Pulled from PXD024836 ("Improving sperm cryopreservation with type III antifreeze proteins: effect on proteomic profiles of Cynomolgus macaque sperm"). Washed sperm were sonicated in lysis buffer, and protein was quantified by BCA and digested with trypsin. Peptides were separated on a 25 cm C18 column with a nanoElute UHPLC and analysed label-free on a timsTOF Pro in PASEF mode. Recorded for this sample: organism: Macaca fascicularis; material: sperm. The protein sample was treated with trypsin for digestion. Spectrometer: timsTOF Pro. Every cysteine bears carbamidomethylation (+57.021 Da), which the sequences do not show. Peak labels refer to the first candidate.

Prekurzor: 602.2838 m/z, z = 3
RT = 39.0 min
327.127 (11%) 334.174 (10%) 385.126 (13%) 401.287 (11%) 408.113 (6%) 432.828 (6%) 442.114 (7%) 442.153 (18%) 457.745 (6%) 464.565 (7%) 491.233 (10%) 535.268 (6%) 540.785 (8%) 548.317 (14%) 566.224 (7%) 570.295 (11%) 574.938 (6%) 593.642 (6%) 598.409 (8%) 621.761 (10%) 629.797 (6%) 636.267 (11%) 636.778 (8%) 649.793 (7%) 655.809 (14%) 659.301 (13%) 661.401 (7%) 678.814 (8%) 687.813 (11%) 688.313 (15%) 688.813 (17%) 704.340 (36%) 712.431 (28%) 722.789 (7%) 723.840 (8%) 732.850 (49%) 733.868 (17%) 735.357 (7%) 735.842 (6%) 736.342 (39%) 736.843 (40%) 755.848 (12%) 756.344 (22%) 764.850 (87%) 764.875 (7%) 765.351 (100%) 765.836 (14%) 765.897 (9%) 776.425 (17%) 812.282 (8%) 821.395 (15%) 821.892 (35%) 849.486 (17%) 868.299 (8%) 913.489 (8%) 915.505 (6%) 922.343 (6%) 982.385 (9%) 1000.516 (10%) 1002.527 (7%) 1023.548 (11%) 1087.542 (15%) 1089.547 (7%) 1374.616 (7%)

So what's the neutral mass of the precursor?
Result 1803.830 Da; calc: (m/z − 1.00728) × 3.

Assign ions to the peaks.
327.127,internal-GPGD
334.174,b3
401.287,y3
535.268,y9-H2O^2+
548.317,y4
659.301,y11^2+
661.401,y5
678.814,y12-H2O^2+
687.813,y12^2+
688.313,y12^2+ iso1
688.813,y12^2+ iso2
704.340,y13-CH4SO^2+
712.431,y6-CH4SO
732.850,y14-CH4SO^2+
736.342,y13^2+
736.843,y13^2+ iso1
755.848,y14-H2O^2+
756.344,y14-NH3^2+
764.850,y14^2+
765.351,y14^2+ iso1
776.425,y6
821.395,y15^2+
849.486,y7-CH4SO
913.489,y7
1000.516,y8
1023.548,y9-CH4SO
1087.542,y9
1374.616,y12

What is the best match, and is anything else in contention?
* YLGPGDDSSHDLM(ox)LLR (confident)

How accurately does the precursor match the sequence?
From the calculated m/z, 602.2893, an error of -9.2 ppm follows.

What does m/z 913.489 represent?
What appears at m/z 913.489 is y7, namely the last 7 residues (HDLMLLR), charge 1+.

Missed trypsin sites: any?
No.

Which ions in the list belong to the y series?
y3, y4, y5, y6, y7, y8, y9, y11, y12, y13, y14 and y15.